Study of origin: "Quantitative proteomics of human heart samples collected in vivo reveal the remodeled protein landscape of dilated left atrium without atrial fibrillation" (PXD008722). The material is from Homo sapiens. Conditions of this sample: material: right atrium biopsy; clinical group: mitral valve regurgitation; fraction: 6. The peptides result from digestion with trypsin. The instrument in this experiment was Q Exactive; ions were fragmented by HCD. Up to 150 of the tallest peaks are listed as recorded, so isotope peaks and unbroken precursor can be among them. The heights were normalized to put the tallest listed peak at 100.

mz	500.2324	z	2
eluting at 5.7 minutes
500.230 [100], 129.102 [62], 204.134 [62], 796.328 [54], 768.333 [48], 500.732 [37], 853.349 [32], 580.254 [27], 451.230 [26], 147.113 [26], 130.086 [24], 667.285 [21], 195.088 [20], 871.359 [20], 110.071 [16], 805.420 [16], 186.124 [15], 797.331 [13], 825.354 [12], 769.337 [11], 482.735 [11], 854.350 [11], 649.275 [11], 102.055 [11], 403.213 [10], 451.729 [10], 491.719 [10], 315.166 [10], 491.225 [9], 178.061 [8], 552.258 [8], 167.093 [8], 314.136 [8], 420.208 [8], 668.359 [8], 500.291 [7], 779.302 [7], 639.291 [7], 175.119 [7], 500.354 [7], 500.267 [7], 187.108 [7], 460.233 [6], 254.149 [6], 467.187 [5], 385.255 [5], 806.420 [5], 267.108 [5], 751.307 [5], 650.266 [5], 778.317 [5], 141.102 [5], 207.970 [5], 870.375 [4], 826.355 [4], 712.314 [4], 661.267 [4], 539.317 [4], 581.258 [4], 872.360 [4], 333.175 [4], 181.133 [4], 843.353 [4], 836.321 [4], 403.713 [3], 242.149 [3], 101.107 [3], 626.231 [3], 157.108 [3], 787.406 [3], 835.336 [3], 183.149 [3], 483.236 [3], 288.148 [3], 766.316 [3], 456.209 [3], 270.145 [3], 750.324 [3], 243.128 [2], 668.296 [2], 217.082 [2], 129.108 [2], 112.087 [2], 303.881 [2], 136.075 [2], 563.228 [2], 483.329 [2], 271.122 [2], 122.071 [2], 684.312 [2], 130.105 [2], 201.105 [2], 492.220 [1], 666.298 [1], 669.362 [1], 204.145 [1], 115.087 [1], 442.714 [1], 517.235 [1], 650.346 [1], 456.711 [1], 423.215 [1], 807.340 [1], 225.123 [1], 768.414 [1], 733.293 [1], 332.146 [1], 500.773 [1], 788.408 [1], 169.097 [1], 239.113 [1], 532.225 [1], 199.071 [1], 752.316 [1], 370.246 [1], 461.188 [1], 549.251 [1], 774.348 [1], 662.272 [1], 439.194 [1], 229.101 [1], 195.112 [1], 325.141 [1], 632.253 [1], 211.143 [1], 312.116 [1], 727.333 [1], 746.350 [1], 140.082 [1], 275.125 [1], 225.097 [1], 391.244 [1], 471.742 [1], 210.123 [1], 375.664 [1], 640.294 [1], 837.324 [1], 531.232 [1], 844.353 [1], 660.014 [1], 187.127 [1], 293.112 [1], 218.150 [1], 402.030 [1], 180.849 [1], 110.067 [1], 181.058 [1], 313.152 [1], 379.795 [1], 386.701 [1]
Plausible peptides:
- RMYESEGK (prob. 0.99)
Modifications: none | Formula: C41H66N12O15S | Mass error: +1.1 ppm | Organism: Homo sapiens | Measured neutral mass: 998.450 Da | Order not fixed by the main ion series: none
Marked peaks: 500.230 precursor++; 129.102 y1-H2O; 204.134 y2; 796.328 b6; 768.333 a6; 853.349 b7; 580.254 b4; 147.113 y1; 130.086 y1-NH3; 667.285 b5; 186.124 y2-H2O; 797.331 b6 13C; 825.354 a7; 769.337 a6 13C; 854.350 b7 13C; 649.275 b5-H2O; 102.055 Imm-E; 491.719 precursor-NH3++; 315.166 y3-H2O; 491.225 precursor-H2O++; 552.258 a4; 420.208 y4; 779.302 b6-NH3; 639.291 a5; 187.108 y2-NH3; 778.317 b6-H2O; 826.355 a7 13C; 712.314 y6; 581.258 b4 13C; 333.175 y3; 843.353 y7; 836.321 b7-NH3; 101.107 Imm-K; 835.336 b7-H2O; 288.148 b2; 217.082 int ES; 112.087 Imm-R-NH3; 136.075 Imm-Y; 563.228 b4-NH3; 271.122 b2-NH3; 130.105 y1-H2O 13C; 492.220 precursor-NH3++ 13C; 423.215 a3; 532.225 y5-NH3; 199.071 int ES-H2O; 549.251 y5; 325.141 b5-H2O++; 640.294 a5 13C; 837.324 b7-NH3 13C; 844.353 y7 13C; 187.127 y2-H2O 13C; 293.112 int YE